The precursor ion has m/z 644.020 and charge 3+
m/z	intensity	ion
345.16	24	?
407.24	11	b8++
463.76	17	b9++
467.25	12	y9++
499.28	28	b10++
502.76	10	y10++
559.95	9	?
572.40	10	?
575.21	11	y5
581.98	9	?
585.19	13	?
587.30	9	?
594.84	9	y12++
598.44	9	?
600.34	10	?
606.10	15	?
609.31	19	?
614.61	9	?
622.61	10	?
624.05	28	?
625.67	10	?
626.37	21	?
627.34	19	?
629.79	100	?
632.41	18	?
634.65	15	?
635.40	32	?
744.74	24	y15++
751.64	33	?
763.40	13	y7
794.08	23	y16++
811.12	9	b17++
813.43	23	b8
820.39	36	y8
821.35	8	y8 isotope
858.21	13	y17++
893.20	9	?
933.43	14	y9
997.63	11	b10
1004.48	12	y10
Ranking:
#1 [Carbamyl]-ATKVDALAIAIGTSHGAYK 85%
#2 another sequence or form 15%
PTMs: carbamylation on the N-terminus; Elemental formula: C85H140N24O27; Calculated mass: 1929.0320 Da; Bonds covered: 11 of 18; Protein match: Fructose-1,6-bisphosphate aldolase (BAE27_14750, A0A1E7YIX5); Precursor neutral mass: 1929.038 Da; Order not shown by the fragments: A1-T2, D5-L7, T13-S14, H15-A17, Y18-K19

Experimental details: Taxon: Acidithiobacillus caldus. Reference proteome of the acidophilic sulfur-oxidising bacterium Acidithiobacillus caldus grown axenically in continuous culture, part of a biomining project studying planktonic and biofilm cells of single and mixed acidophile cultures on chalcopyrite. Sample conditions: strain: DSM 8584; genome: GCF_000175575.2; setting: axenic continuous culture, 38 °C; medium: Mackintosh basal salt medium with 5 mM potassium tetrathionate, pH 2.0. Proteolytic enzyme: trypsin. The mass spectrometer used was LTQ Orbitrap Elite, with CID as the fragmentation method. Fragment tolerance: 0.5 m/z.